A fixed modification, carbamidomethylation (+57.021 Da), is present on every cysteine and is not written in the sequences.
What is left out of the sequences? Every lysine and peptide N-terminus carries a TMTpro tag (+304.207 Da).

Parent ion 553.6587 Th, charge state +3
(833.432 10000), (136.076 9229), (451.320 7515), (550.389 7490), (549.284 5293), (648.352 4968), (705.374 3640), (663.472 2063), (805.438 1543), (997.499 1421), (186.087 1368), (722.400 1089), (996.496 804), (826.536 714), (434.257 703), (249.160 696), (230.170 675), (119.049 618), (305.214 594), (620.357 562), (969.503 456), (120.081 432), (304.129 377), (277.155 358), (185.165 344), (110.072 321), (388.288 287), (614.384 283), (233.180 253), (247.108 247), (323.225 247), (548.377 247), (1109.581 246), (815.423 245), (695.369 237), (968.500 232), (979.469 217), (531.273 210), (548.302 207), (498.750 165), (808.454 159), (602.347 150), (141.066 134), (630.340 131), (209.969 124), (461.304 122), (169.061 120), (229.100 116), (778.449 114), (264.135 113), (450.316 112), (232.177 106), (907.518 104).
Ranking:
1) EDVGQYLVK (very strong, 99%)
Elemental formula: C63[13C]14H125N13[15N]4O22 | Monoisotopic mass: 1657.9536 Da | Mass error: +0.4 ppm | Explained intensity: 86% | Backbone bonds with an ion: 8 of 8 | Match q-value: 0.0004 | Source protein: Titin (TTN, A0A9F5I8Y1) | Position in protein: 21507-21515
Peak labels:
833.432 b5
136.076 Imm-Y
451.320 y1
550.389 y2
549.284 b2
648.352 b3
705.374 b4
663.472 y3
805.438 a5
186.087 GQ internal
996.496 b6
826.536 y4
434.257 b1
249.160 YL-CO internal
305.214 cleaved tag
620.357 a3
277.155 YL internal
1109.581 b7
815.423 b5-H2O
968.500 a6
979.469 b6-NH3
531.273 b2-H2O
630.340 b3-H2O

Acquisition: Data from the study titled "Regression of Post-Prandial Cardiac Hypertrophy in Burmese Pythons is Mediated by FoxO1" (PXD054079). Material from Python bivittatus was analysed. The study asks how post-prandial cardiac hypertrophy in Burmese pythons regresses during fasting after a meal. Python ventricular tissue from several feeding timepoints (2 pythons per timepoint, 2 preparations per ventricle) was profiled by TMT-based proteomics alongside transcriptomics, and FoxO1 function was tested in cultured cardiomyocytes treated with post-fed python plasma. Sample conditions: material: heart ventricle tissue; mixed: pooled feeding timepoints (TMT multiplex). Proteins were cut into peptides with trypsin. Run on Q Exactive HF-X. Processing: isotope clusters collapsed and converted to charge 1; other peaks left as measured.